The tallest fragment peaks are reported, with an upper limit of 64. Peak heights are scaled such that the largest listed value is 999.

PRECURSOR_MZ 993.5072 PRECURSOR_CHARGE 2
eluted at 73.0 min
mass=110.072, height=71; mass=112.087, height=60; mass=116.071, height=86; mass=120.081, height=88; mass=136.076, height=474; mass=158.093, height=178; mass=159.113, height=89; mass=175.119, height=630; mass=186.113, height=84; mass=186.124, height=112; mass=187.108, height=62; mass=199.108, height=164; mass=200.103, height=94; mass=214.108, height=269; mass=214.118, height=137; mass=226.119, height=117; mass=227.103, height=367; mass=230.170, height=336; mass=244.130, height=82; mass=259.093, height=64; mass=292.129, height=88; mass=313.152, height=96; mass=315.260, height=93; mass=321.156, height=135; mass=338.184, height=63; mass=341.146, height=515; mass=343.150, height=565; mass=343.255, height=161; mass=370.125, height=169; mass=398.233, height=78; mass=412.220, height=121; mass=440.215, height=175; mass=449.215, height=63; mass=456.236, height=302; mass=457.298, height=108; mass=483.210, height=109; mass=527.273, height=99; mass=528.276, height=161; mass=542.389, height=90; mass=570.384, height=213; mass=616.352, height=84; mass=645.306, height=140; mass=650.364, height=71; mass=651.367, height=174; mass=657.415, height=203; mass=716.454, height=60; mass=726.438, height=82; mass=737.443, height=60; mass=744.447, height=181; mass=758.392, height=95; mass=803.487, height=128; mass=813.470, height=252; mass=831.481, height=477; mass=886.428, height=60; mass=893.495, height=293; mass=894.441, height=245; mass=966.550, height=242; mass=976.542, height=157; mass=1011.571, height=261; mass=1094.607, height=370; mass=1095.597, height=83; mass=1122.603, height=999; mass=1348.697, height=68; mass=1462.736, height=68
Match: (+229.16)-IGGLSSSYQPENVGSVY
Probability correct: 99%
Other candidates: none in contention
Elemental formula: C85[13C]4H137N20[15N]O30
Calculated monoisotopic mass: 1984.9945 Da
Intensity explained: 44%
Protein: Phosphatidylglycerophosphatase and protein-tyrosine phosphatase 1 (PTPMT1, Q86BN8)
Location: 122-138
Taxon: Drosophila melanogaster
Order not fixed by the main ion series: Y8-Q9, P10-E11, V13-Y17
Marked peaks:
136.08 imm. Y
226.12 internal VGS-H2O
230.17 intact tag
244.13 internal VGS
315.26 a1
341.15 internal PEN
343.26 b1
440.22 internal PENV
457.30 b3
542.39 a4
570.38 b4
657.42 b5
716.45 a6
726.44 b6-H2O
744.45 b6
803.49 a7
813.47 b7-H2O
831.48 b7
1094.61 a9
1122.60 b9
1348.70 b11
1462.74 b12

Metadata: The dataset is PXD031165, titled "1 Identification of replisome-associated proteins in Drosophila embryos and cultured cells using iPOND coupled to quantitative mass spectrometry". Sample species: Drosophila melanogaster. Conditions of this sample: extract: iPOND streptavidin pull-down of EdU-labelled nascent chromatin; multiplexed conditions: EdU pulse and thymidine chase replicates. The peptides result from digestion with trypsin. Method used for fragmentation: HCD.